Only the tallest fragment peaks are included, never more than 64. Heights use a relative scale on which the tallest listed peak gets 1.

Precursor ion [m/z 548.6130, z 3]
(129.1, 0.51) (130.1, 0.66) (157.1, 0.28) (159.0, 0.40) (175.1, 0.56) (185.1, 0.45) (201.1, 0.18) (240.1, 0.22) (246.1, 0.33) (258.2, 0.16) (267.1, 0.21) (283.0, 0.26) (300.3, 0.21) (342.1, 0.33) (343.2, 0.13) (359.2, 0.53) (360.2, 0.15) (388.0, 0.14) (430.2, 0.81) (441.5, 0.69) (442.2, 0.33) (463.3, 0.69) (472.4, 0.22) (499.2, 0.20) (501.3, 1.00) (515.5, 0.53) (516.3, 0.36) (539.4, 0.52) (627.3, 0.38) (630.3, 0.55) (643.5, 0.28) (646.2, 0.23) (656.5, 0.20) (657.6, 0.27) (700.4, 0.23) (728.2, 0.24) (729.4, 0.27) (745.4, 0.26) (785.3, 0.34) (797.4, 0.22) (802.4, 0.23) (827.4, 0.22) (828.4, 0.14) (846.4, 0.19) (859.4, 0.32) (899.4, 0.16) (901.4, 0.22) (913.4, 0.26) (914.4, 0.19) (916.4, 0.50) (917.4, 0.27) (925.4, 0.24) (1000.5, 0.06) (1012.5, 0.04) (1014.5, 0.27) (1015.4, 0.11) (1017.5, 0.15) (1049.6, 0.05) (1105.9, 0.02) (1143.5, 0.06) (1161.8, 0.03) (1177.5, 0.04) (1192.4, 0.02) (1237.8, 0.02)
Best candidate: GQRVWTGGGDEAALAR
Est. probability: 99%
Mods: none
Theoretical neutral mass: 1642.8176 Da
Mass error: -0.2 ppm
Intensity explained: 46%
Backbone bonds with an ion: 12 of 15
Precursor neutral mass: 1642.817 Da
Order not fixed by the main ion series: G1-R3, V4-W5
Assigned peaks: {"157.1": "y1-H2O+", "159.0": "imm W", "175.1": "y1+", "246.1": "y2+", "342.1": "b3+", "359.2": "y3+", "360.2": "y3+ 13C", "430.2": "y4+", "499.2": "b10-NH3++ or b10-H2O++", "501.3": "y5+", "627.3": "b5+", "630.3": "y6+", "728.2": "b6+ or y7-NH3+", "745.4": "y7+", "785.3": "b7+", "802.4": "y8+", "859.4": "y9+", "899.4": "b9+", "916.4": "y10+", "917.4": "y10+ 13C", "1000.5": "y11-NH3+", "1014.5": "b10+", "1015.4": "b10+ 13C", "1017.5": "y11+", "1143.5": "b11+"}

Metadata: Digestion of the proteins employed trypsin. Precursors were fragmented using HCD; instrument: Orbitrap Fusion. Fragment masses are of low resolution, good to about 0.5 m/z.